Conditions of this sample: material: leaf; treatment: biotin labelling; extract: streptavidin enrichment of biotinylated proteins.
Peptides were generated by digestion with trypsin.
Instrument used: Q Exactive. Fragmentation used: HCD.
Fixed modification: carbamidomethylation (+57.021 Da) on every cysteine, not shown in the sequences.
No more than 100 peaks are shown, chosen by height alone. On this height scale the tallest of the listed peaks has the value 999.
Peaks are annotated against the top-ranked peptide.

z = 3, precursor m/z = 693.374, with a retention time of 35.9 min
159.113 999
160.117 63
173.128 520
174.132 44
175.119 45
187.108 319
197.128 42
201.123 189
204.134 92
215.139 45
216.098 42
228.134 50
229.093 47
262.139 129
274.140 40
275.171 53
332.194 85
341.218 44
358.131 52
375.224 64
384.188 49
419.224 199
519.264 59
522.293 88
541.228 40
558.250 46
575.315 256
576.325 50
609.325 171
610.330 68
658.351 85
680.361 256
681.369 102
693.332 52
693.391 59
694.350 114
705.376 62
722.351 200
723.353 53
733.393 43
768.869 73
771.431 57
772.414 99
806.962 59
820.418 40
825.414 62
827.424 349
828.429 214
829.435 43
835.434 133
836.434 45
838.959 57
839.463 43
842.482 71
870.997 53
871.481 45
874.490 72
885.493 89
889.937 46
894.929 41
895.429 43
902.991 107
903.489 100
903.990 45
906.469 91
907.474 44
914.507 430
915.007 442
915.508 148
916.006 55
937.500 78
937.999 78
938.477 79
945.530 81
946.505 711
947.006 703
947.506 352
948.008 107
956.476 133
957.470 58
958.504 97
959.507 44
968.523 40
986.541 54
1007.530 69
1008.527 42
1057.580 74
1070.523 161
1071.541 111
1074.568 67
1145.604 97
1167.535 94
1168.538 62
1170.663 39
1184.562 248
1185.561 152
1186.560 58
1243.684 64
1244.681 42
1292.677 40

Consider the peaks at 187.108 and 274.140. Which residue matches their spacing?
The observed gap, 87.032, agrees with the residue mass of serine (S), 87.032.

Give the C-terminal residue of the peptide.
Lysine [K].

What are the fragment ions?
* 159.11 = a2
* 946.51 = y20²⁺
* 947.01 = y20²⁺ M+1
* 915.01 = y20-CH4SO²⁺ M+1
* 914.51 = y20-CH4SO²⁺
* 947.51 = y20²⁺ M+2
* 187.11 = b2
* 575.32 = y7
* 722.35 = y8
* 419.22 = y5
* 915.51 = y20-CH4SO²⁺ M+2
* 835.43 = y9
* 948.01 = y20²⁺ M+3
* 902.99 = y19²⁺
* 903.49 = y19²⁺ M+1
* 958.50 = b10
* 204.13 = y2
* 906.47 = y10
* 658.35 = y8-CH4SO
* 332.19 = y4
* 937.50 = y20-H2O²⁺
* 938.00 = y20-H2O²⁺ M+1
* 874.49 = y18²⁺
* 842.48 = y18-CH4SO²⁺
* 1007.53 = y11
* 1243.68 = b13
* 160.12 = a2 M+1
* 705.38 = b7
* 806.96 = y17-CH4SO²⁺
* 838.96 = y17²⁺
* 771.43 = y9-CH4SO
* 916.01 = y20-CH4SO²⁺ M+3
* 275.17 = y3
* 723.35 = y8 M+1
* 871.00 = y19-CH4SO²⁺
* 384.19 = b5-H2O
* 903.99 = y19²⁺ M+2
* 215.14 = LT internal
* 836.43 = y9 M+1
* 907.47 = y10 M+1
* 959.51 = b10 M+1
* 839.46 = y17²⁺ M+1
* 216.10 = SGA internal
* 197.13 = LT-H2O internal
* 1244.68 = b13 M+1
* 1008.53 = y11 M+1
* 274.14 = b3

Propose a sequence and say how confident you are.
* SVSGAFRPGVLTALM(ox)GVSGAGK (99%)

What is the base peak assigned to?
The peak at m/z 159.113 comes from a2, that is, the first 2 residues (SV), charge 1+, minus CO.

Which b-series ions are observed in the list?
b2, b3, b7, b10 and b13.

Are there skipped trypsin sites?
None were missed.